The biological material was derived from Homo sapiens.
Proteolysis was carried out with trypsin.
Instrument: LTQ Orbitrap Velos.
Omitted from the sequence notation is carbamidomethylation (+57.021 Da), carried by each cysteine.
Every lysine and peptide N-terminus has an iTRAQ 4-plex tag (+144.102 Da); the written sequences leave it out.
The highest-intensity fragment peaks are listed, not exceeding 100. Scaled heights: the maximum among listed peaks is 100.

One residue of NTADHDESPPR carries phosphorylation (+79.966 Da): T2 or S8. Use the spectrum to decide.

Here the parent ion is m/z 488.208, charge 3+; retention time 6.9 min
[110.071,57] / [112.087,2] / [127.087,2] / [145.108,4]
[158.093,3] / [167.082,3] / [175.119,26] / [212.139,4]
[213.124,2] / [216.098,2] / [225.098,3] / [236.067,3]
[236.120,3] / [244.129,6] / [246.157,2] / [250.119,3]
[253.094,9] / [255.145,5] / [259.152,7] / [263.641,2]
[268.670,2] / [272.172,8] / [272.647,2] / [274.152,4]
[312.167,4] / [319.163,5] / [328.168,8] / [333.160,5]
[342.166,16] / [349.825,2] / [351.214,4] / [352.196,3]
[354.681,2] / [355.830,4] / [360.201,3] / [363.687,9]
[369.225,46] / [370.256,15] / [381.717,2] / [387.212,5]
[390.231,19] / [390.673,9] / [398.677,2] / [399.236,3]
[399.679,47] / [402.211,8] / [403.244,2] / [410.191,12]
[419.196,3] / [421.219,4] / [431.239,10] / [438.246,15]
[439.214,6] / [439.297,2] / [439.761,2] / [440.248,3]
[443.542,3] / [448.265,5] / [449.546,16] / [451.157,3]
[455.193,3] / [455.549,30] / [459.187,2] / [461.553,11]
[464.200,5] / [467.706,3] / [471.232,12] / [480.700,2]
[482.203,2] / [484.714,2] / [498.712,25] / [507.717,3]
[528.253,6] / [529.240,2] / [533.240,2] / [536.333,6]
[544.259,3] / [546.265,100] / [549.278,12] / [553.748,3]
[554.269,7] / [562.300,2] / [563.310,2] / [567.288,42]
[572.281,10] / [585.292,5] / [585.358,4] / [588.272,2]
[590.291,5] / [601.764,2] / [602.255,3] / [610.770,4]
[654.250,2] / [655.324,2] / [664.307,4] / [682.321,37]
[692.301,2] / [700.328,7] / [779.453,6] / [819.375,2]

Result: site S8, NTADHDES[Phospho]PPR. ion(s): b5++ at 342.166, b6++ at 399.679 and b4+ at 546.265 | fits: S8 | does not fit: T2.

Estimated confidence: 0.99
Fragment ions:
175.12  y1+
272.17  y2+
369.23  y3+
259.15  b1+
360.20  b2+
431.24  b3+
546.27  b4+
342.17  b5++
399.68  b6++
464.20  b7++
158.09  y1-NH3+
255.15  y2-NH3+
351.21  y3-H2O+
352.20  y3-NH3+
438.25  y4-H3PO4+
567.29  y5-H3PO4+
682.32  y6-H3PO4+
819.38  y7-H3PO4+
410.19  y7-H3PO4++
467.71  y8-H3PO4++
553.75  y10-H3PO4++
528.25  b4-H2O+
529.24  b4-NH3+
333.16  b5-H2O++
390.67  b6-H2O++
455.19  b7-H2O++
498.71  b8-H3PO4++
403.24  a3+
455.55  parent-H3PO4+++
482.20  parent-H2O+++
225.10  internal-DH-CO
253.09  internal-DH
110.07  imm. H
112.09  imm. R-NH3
145.11  intact tag